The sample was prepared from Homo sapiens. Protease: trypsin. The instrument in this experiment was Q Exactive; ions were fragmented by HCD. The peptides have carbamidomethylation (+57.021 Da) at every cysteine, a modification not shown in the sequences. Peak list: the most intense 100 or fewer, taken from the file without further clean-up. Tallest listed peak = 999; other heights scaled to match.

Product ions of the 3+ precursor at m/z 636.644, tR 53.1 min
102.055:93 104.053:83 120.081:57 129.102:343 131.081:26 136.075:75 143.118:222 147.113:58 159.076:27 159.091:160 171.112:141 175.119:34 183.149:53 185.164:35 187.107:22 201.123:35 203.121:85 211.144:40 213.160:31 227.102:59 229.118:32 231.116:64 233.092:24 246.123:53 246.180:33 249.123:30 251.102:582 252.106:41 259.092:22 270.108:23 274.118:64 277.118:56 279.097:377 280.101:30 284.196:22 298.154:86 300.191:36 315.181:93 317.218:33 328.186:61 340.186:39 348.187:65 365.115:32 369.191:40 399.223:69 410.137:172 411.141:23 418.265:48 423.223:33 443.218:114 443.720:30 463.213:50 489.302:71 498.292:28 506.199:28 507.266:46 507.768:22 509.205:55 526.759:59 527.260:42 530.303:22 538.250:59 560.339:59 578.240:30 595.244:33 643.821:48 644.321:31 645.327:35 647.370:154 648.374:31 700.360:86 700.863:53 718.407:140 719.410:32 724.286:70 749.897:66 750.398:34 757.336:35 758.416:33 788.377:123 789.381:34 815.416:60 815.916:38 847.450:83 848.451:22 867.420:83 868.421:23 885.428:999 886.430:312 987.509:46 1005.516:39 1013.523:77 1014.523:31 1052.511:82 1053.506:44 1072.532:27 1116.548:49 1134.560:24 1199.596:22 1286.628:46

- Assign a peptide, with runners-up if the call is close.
  DYMVISWKPPLDDGGSK
Certainty: 0.99

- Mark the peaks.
  y(1) +K (147.113), y(4) +GGS (348.187), y(5) +D (463.213), y(6) +D (578.240), y(8) +PL (788.377), y(9) +P (885.428), y(9)^2 (443.218), y(10) +K (1013.523), y(10)^2 (507.266), y(11) +W (1199.596), y(12) +S (1286.628), y(12)^2 (643.821), y(13)^2 +I (700.360), y(14)^2 +V (749.897), y(15)^2 +M (815.416), b(2) +DY (279.097), b(3) +M (410.137), b(4) +V (509.205), y(1)-H2O (129.102), y(9)-H2O (867.420), a(2) (251.102), internal PL-CO (183.149), internal VI-CO (185.164), internal IS (201.123), internal MV-CO (203.121), internal PL (211.144), internal VI (213.160), internal LD (229.118), internal MV (231.116), internal SW-CO (246.123), internal SW (274.118), internal VIS (300.191), internal WK (315.181), internal PPLD (423.223), internal PPLDD (538.250), immonium M (104.053), immonium Y (136.075), immonium W (159.091), a(2) 13C (252.106), b(2) 13C (280.101), b(3) 13C (411.141), y(9)^2 13C (443.720), y(10)^2 13C (507.768), y(12)^2 13C (644.321), y(13)^2 13C (700.863), y(14)^2 13C (750.398), y(8) 13C (789.381), y(15)^2 13C (815.916), y(9)-H2O 13C (868.421), y(9) 13C (886.430), y(10) 13C (1014.523)
Probable second peptide in the scan: AVLDVFEEGTEASAATAVK, charge 3, m/z 636.66; its peaks: b(2) (171.112), y(2) (246.180), b(3) (284.196), y(3) (317.218), b(4) (399.223), y(4) (418.265), y(5) (489.302), b(5) (498.292), y(6) (560.339), y(7) (647.370), y(8) (718.407), y(9) (847.450), y(11) (1005.516), y(12) (1134.560)